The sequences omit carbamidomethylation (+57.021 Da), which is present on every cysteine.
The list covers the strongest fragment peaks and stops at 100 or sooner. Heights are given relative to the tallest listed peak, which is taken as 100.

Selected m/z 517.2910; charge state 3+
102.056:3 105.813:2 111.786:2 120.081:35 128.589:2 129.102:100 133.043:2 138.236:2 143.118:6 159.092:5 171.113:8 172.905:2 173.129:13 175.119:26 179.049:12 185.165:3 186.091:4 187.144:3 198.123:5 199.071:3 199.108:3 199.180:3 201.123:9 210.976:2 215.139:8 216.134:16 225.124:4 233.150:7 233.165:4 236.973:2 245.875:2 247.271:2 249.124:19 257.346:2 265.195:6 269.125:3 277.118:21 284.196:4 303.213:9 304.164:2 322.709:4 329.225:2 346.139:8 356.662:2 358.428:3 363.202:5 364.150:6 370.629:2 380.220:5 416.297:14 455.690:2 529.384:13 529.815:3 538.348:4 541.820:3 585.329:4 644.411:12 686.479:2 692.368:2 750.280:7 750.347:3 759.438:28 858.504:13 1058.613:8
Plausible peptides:
- SKFESLVDDLIKR, firm, 99%
PTMs: none
Matched intensity: 56%
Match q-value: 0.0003
Observed mass: 1548.851 Da
Residues whose order the peaks leave open: S1-K2, S5-L6
Ion assignments:
  120.08 immonium F
  759.44 y6
  175.12 y1
  277.12 internal FE
  249.12 internal FE-CO
  216.13 b2
  416.30 y3
  173.13 internal SL-CO
  529.38 y4
  858.50 y7
  644.41 y5
  303.21 y2
  201.12 internal SL
  346.14 internal FES-H2O
  1058.61 y9
  265.20 y4^2
  364.15 internal FES
  363.20 b3
  198.12 b2-H2O
  380.22 y6^2
  322.71 y5^2
  585.33 y10-H2O^2
  529.82 y9^2
  199.11 b2-NH3
  102.06 immonium E
  692.37 b6

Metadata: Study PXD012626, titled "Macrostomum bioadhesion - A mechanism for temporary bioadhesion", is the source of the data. organism=Macrostomum lignano. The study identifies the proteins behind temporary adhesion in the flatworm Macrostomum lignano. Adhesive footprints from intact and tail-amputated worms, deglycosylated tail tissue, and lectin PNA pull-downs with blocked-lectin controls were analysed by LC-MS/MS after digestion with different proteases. Conditions of this sample: strain: DV1. The digest was prepared with trypsin. Fragmentation by HCD; spectra measured on Q Exactive.